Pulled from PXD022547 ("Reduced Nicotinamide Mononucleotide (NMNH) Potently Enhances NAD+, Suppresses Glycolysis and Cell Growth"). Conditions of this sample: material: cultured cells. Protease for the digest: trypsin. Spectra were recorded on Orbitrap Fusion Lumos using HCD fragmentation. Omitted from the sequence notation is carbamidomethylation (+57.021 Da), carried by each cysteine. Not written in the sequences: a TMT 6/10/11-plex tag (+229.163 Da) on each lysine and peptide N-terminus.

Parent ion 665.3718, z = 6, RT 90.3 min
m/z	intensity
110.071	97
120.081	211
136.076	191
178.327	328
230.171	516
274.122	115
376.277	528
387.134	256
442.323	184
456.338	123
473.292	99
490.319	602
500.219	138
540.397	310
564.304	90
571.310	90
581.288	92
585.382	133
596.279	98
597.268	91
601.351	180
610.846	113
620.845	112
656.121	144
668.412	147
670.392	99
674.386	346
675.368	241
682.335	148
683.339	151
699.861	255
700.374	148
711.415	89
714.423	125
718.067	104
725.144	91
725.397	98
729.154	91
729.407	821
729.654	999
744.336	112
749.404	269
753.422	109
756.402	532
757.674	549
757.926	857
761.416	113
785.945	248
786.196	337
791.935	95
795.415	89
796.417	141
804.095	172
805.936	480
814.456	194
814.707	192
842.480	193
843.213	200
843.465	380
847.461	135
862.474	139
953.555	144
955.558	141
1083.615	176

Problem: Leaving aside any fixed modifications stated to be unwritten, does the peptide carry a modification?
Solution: No, nothing to report.

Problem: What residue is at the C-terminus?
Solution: Lysine [K].

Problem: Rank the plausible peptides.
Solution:
1) LLEEQLQHEISNKMEEFKILNDQNK (confidence 99%)

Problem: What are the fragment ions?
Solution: {"376.277": "y1", "490.319": "y2", "456.338": "b2", "585.382": "b3", "714.423": "b4", "842.480": "b5", "955.558": "b6", "610.846": "b8++", "675.368": "b9++", "674.386": "b13+++", "718.067": "b14+++", "804.095": "b16+++", "473.292": "y2-NH3", "601.351": "y3-NH3", "110.071": "immonium H", "120.081": "immonium F", "230.171": "tag ion"}

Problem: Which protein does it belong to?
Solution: Kinectin (KTN1, Q86UP2), residues 684 to 708.

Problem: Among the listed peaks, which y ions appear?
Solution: y1 and y2.